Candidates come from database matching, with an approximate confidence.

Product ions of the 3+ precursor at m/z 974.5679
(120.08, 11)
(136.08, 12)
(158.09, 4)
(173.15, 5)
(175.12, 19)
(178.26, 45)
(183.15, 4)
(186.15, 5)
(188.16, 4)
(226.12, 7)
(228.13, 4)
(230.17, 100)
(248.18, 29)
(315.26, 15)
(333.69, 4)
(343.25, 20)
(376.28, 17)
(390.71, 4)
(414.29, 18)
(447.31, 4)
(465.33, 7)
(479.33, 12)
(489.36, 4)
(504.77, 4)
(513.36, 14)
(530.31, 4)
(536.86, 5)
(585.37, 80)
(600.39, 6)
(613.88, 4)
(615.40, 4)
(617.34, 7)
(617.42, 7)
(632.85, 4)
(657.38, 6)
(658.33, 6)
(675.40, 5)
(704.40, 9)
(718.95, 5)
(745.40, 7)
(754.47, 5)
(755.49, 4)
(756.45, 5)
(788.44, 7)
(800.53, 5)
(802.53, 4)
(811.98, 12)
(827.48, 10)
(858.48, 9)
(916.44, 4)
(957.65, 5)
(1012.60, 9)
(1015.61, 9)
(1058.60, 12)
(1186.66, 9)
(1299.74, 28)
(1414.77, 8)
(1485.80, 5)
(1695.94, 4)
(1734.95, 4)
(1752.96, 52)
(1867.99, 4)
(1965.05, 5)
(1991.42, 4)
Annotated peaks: [(175.12, "y1 +R"), (530.31, "y5"), (617.34, "y6 +S"), (745.40, "y7 +Q"), (858.48, "y8 +L"), (1058.60, "y10 +SL"), (1186.66, "y11 +Q"), (1299.74, "y12 +L"), (1414.77, "y13 +D"), (1485.80, "y14 +A"), (1695.94, "y16 +PL"), (1752.96, "y17 +G"), (1867.99, "y18 +N(deam)"), (1965.05, "y19 +P"), (343.25, "b1 +(tmt)-I"), (414.29, "b2 +A"), (513.36, "b3 +V"), (600.39, "b4 +S"), (957.65, "b5 +K(tmt)"), (479.33, "b5++"), (585.37, "b7++ +PN(deam)"), (613.88, "b8++ +G"), (718.95, "b10++ +PL"), (754.47, "b11++ +A"), (811.98, "b12++ +D"), (158.09, "y1-NH3"), (1734.95, "y17-H2O"), (315.26, "a1"), (228.13, "internal QV"), (615.40, "internal AVSK(tmt)"), (657.38, "internal SK(tmt)PN(deam)"), (230.17, "tag ion")]
Sequence: (tmt)-IAVSK(tmt)PN(deam)GPLADLQSLLQSGAQVR
ID confidence: confident
Modified residues: a TMT 6/10/11-plex tag on the N-terminus, a TMT 6/10/11-plex tag on K5 and deamidation on N7; Chemical formula: C123[13C]8H223N33[15N]2O39; Matched intensity: 65%; Bond coverage: 18 of 23; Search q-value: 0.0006; Source protein: 5'-3' exonuclease PLD3 (Pld3, G3HNQ5); Species: Cricetulus griseus; Observed mass: 2920.682 Da; Order taken from the database: P9-L10, S15-L16, G20-V23

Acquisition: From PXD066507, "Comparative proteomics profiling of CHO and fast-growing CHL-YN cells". Species: Cricetulus griseus. The sample: tmt channels: CHO-K1-IgG cells, CHL-YN-IgG cells, lung tissue (triplicates); fraction: 24. The sample was digested using trypsin. The fragmentation method was HCD, and the measurements were made on Orbitrap Fusion Lumos.